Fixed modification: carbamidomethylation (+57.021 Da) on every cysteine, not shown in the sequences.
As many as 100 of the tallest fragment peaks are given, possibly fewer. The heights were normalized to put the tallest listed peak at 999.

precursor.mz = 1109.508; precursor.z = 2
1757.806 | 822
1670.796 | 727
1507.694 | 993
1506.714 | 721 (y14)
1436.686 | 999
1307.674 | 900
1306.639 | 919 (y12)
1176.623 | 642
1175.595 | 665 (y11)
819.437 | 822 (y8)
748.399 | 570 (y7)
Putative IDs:
- ADFGASYAEMEQVASSLSQAR (90%)
Calculated monoisotopic mass: 2217.0008 Da
Bonds covered: 5 of 20
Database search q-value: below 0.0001
Neutral mass: 2217.001 Da
Order taken from the database: A1-Y7, A8-E9, E11-V13, S15-R21

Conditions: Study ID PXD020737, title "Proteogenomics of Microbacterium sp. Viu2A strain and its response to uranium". The sample was prepared from Microbacterium sp. Recorded for this sample: strain: Viu2A. Digested with trypsin. The mass spectrometer used for acquisition was Q Exactive HF.